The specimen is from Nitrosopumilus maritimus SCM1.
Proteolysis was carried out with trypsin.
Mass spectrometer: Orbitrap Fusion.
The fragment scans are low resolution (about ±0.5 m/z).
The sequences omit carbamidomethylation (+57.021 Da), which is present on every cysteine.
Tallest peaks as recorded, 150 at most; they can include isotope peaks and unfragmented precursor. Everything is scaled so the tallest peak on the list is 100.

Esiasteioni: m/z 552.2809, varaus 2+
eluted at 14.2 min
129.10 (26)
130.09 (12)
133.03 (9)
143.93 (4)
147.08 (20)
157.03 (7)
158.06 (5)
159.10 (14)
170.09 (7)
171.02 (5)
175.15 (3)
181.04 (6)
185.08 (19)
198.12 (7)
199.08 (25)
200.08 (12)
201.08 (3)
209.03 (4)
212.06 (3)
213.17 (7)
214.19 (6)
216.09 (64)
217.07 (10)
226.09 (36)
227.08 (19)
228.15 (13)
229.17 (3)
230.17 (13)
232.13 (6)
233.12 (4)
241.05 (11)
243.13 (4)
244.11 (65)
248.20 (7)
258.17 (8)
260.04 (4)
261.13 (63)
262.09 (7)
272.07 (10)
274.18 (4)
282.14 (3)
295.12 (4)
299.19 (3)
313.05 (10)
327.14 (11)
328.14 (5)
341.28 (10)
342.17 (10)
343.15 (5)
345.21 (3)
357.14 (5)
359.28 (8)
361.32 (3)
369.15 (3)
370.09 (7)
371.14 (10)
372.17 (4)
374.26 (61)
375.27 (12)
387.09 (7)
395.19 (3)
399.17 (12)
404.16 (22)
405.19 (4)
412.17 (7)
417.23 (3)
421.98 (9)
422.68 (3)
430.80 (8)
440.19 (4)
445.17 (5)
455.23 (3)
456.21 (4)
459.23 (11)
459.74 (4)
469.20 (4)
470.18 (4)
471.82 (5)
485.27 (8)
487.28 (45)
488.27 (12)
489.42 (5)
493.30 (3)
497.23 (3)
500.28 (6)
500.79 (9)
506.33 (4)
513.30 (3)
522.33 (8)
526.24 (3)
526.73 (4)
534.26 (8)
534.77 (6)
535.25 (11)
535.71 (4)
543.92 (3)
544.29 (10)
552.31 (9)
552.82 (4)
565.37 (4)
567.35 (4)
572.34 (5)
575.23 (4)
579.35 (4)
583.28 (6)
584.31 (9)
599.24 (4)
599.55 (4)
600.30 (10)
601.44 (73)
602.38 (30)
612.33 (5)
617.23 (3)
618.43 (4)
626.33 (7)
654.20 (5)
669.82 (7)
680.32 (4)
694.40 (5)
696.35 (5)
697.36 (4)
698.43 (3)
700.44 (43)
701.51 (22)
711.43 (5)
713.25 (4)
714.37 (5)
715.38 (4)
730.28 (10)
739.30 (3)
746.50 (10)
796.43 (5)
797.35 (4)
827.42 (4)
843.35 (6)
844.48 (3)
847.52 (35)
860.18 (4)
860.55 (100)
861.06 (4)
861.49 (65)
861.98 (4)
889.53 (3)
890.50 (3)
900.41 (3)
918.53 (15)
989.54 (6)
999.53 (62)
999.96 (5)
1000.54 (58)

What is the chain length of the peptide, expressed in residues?
Length: 9 residues.

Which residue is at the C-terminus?
Lysine (K).

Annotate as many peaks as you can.
147.08 y(1), 261.13 y(2), 374.26 y(3), 487.28 y(4), 601.44 y(5), 700.44 y(6), 860.55 y(7), 989.54 y(8), 244.11 b(2), 404.16 b(3), 617.23 b(5), 730.28 b(6), 129.10 y(1)-H2O, 243.13 y(2)-H2O, 584.31 y(5)-NH3, 226.09 b(2)-H2O, 387.09 b(3)-NH3, 599.24 b(5)-H2O, 600.30 b(5)-NH3, 216.09 a(2), 375.27 y(3) M+1, 405.19 b(3) M+1, 488.27 y(4) M+1, 602.38 y(5) M+1, 701.51 y(6) M+1

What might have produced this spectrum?
NECVNILNK 0.99